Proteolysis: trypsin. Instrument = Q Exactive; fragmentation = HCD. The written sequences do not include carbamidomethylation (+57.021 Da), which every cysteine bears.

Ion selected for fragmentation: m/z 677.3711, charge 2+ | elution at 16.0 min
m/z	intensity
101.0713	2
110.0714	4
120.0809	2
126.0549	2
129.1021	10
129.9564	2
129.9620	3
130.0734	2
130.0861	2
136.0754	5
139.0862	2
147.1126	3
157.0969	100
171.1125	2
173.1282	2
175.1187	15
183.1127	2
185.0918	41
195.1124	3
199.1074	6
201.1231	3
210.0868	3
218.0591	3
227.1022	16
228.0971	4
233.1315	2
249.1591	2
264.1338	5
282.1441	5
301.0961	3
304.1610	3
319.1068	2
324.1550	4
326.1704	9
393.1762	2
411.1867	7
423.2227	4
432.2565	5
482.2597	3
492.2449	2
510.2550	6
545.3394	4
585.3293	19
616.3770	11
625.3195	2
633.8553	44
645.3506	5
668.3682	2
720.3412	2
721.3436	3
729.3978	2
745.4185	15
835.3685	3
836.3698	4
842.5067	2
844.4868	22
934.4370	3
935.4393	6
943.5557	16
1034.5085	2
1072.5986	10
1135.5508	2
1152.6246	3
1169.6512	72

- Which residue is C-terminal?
  Arginine, written R.

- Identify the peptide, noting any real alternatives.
  SPPEVVEAIKER, 99%

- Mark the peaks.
  m/z 157.10: a2
m/z 175.12: y1
m/z 185.09: b2
m/z 195.11: int(PP)
m/z 199.11: int(PE-CO)
m/z 227.10: int(PE)
m/z 264.13: b3-H2O
m/z 282.14: b3
m/z 304.16: y2
m/z 324.16: int(PPE)
m/z 326.17: int(PEV)
m/z 393.18: b4-H2O
m/z 411.19: b4
m/z 423.22: int(PPEV)
m/z 432.26: y3
m/z 482.26: a5
m/z 492.24: b5-H2O
m/z 510.26: b5
m/z 545.34: y4
m/z 585.33: y10²⁺
m/z 616.38: y5
m/z 625.32: int(PEVVEA)
m/z 633.86: y11²⁺
m/z 668.37: precursor-H2O²⁺
m/z 745.42: y6
m/z 844.49: y7
m/z 943.56: y8
m/z 1072.60: y9
m/z 1152.62: y10-NH3
m/z 1169.65: y10

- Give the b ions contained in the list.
  b2, b3, b4 and b5.

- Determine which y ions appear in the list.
  y1, y2, y3, y4, y5, y6, y7, y8, y9, y10 and y11.